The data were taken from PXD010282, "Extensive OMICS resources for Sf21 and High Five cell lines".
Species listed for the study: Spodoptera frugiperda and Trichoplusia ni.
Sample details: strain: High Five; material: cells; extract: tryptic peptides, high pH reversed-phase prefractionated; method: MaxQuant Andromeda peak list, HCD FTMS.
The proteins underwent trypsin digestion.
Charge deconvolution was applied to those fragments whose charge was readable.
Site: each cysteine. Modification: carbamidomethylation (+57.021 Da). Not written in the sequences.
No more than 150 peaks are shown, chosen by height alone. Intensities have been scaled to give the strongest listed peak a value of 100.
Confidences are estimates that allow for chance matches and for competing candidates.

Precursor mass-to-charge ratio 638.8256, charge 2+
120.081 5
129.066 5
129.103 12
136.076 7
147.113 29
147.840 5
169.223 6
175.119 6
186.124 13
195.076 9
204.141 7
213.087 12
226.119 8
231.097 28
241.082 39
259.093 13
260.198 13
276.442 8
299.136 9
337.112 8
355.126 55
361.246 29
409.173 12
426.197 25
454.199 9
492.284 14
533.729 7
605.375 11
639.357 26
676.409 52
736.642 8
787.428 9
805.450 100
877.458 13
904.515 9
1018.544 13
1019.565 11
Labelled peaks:
- 129.103: y1-H2O
- 147.113: y1
- 231.097: a2
- 241.082: b2-H2O
- 259.093: b2
- 260.198: y2
- 355.126: b3-H2O
- 361.246: y3
- 454.199: b4-H2O
- 492.284: y4
- 605.375: y5
- 676.409: y6
- 805.450: y7
- 904.515: y8
Rank 1: EENVEALMTLK [99%]
Molecular formula: C54H93N13O20S | Mass error: -1.1 ppm | Explained intensity: 64% | Bond coverage: 9 of 10 | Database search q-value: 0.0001 | From protein: Spermine synthase (LOC113502268, A0A7E5WHD9) | Taxon: Trichoplusia ni | Residues the ladder does not order: none